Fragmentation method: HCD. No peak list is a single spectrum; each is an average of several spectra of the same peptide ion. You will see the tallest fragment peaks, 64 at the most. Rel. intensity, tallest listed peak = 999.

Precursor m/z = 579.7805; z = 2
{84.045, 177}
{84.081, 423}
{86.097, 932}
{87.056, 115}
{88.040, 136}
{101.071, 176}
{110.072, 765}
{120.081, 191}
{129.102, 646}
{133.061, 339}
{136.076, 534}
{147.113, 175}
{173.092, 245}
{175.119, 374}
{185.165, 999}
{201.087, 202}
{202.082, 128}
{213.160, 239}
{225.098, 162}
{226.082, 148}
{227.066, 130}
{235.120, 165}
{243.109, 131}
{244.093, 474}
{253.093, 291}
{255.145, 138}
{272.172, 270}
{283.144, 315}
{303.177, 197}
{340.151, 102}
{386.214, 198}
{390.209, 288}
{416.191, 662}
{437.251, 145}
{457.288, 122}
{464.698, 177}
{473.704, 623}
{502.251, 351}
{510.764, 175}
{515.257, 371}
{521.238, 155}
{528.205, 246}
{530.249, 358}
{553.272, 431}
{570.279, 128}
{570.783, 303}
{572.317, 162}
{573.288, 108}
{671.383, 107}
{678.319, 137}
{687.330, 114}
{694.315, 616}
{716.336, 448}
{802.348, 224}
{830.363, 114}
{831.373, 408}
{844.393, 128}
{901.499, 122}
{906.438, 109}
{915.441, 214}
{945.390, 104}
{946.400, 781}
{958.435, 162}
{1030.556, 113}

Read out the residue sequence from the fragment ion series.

Neutral precursor mass: 1157.546 Da, from m/z 579.7805 at charge 2+.

From a start of water plus a proton (19.018), the y ions read from the C-terminal end:
y1 175.119: +156.101 = R
y2 272.172: +97.053 = P
y3 386.214: +114.042 = N
y4 515.257: +129.043 = E
y5 694.315: +179.058 = Y(+15.99)
y6 831.373: +137.058 = H
y7 946.400: +115.027 = D
Interval from the last y ion to the full peptide (MH+): 212.15 = maybe L/I + V; order not shown

These singly charged ions give only part of the sequence: <gap 212.15>DHY(+15.99)ENPR.

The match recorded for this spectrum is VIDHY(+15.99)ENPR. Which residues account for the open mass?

VI weighs 212.152, for the gap of 212.15.
Total: 1157.547 Da calculated, 1157.546 Da from the precursor.

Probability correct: 99%
Fragment matches:
m/z 84.045: imm. E-18
m/z 86.097: imm. L/I
m/z 87.056: imm. N
m/z 88.040: imm. D
m/z 110.072: imm. H
m/z 136.076: imm. Y
m/z 175.119: y1
m/z 185.165: a2
m/z 213.160: b2
m/z 225.098: internal DH-28
m/z 226.082: internal EN-18
m/z 244.093: internal EN
m/z 253.093: internal DH
m/z 255.145: y2-17
m/z 272.172: y2
m/z 386.214: y3
m/z 416.191: y6^2
m/z 464.698: y7-18^2
m/z 473.704: y7^2
m/z 515.257: y4
m/z 521.238: y8-18^2
m/z 530.249: y8^2
m/z 694.315: y5
m/z 831.373: y6
m/z 946.400: y7